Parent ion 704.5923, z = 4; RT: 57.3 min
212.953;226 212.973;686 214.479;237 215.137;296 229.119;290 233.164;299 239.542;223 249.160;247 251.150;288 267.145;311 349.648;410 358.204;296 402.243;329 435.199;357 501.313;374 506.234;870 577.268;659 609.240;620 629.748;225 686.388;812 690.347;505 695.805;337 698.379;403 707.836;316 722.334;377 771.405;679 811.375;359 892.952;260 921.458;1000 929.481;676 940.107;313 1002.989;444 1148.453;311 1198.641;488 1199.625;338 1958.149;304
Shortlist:
- H(+15.99)IDC(+71.04)AAIYGNETEIGEALKENVGPGK (confidence 0.35)
- anything else (confidence 0.65)
Assignments: {"y18^2": 921.458, "y15^2": 771.405, "b5-H2O": 609.240, "y12": 1198.641, "y19^2": 1002.989, "b6^2": 349.648, "b7": 811.375, "b2": 267.145, "y4": 358.204, "y17^2": 892.952}

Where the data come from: organism=Bos taurus. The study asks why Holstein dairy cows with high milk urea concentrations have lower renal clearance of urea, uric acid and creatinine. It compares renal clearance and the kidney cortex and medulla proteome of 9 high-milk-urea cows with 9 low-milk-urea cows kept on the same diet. Sample conditions: strain: German Holstein; material: kidney cortex and medulla; medium: total mixed ration, 15% crude protein. The enzyme used for digestion was trypsin. Instrument = Q Exactive HF.